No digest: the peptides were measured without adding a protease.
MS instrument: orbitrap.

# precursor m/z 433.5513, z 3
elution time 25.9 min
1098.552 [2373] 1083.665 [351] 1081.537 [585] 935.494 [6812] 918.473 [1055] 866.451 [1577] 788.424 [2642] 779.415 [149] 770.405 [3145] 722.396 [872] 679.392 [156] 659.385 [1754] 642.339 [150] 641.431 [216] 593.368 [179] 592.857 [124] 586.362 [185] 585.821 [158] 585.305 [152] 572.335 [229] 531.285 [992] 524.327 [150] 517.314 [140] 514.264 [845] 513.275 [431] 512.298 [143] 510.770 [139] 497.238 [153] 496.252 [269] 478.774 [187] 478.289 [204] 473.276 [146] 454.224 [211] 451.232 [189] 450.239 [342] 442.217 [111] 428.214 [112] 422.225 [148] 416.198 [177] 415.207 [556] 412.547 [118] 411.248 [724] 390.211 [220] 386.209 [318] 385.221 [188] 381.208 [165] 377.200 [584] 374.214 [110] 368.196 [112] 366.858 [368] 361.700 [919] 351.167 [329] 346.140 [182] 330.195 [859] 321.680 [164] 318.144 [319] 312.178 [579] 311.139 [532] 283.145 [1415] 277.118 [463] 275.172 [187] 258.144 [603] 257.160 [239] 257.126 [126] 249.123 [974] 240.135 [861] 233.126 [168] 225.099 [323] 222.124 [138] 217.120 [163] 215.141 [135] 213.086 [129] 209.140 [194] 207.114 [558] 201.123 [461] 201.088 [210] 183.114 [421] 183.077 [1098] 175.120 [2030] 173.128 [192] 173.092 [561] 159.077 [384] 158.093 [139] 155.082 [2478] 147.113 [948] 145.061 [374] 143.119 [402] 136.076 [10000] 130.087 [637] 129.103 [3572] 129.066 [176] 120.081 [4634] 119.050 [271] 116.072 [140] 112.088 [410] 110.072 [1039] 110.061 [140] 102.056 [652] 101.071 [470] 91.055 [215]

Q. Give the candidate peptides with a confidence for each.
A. EAYFEKQQQK
Match confidence: very high

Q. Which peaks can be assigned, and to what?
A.
immonium Q	101.07
a1	102.06
immonium F	120.08
y1-H2O	129.10
y1-NH3	130.09
immonium Y	136.08
y1	147.11
a2	173.09
b2-H2O	183.08
b2	201.09
internal FE-CO	249.12
internal QQ	257.13
y2-H2O	257.16
y2-NH3	258.14
y2	275.17
internal FE	277.12
internal YF-CO	283.15
internal YF	311.14
y5-NH3++	321.68
y5++	330.20
b3-H2O	346.14
y8+++	366.86
y3-H2O	385.22
y3-NH3	386.21
y4-H2O	513.28
y4-NH3	514.26
y4	531.29
y9++	585.31
y5	659.39
y6-H2O	770.41
y6	788.42
y7-NH3	918.47
y7	935.49
y8-NH3	1081.54
y8	1098.55